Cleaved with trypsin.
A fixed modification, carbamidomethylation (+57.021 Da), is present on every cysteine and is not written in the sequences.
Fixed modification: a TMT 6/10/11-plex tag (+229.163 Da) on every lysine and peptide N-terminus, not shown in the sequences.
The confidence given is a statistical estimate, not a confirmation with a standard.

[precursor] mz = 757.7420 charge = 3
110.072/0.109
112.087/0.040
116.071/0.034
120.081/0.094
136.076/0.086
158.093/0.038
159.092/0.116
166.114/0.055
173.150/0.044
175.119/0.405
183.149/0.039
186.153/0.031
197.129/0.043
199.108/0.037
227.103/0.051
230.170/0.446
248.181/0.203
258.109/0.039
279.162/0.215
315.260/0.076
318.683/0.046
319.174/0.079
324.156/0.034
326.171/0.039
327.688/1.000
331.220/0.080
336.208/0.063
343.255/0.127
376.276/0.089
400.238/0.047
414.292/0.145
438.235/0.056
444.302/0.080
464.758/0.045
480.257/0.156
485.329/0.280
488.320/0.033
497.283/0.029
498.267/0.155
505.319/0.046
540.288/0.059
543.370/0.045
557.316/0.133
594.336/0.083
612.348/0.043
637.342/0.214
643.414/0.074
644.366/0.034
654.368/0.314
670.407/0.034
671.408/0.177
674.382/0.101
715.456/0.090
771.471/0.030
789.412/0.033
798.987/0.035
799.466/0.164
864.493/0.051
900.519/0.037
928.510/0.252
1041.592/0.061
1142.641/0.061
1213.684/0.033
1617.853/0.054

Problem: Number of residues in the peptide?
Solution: Its length is 18 residues.

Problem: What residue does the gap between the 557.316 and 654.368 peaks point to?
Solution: It works out to 97.052, which fits proline (P) (residue mass 97.053).

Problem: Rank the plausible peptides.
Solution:
1. LAAWQELTAAAFDPPERR, probability 0.99

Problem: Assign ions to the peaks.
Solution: 175.119 y1; 331.220 y2; 166.114 y2(2+); 557.316 y4; 279.162 y4(2+); 654.368 y5; 327.688 y5(2+); 343.255 b1; 414.292 b2; 485.329 b3; 671.408 b4; 799.466 b5; 928.510 b6; 1041.592 b7; 1142.641 b8; 1213.684 b9; 1617.853 b13; 158.093 y1-17; 540.288 y4-17; 637.342 y5-17; 318.683 y5-18(2+); 319.174 y5-17(2+); 315.260 a1; 643.414 a4; 771.471 a5; 900.519 a6; 199.108 int PE-28; 227.103 int PE; 258.109 int QE; 324.156 int PPE; 480.257 int PPER; 112.087 immonium R-17; 120.081 immonium F; 159.092 immonium W; 230.170 cleaved tag

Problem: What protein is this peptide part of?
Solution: Putative OxPP cycle protein OpcA (opcA, Q54709), residues 264 to 281.

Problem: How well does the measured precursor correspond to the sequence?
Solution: Calculation gives m/z 757.7410, hence an error of +1.4 ppm.

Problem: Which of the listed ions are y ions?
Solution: y1, y2, y4 and y5.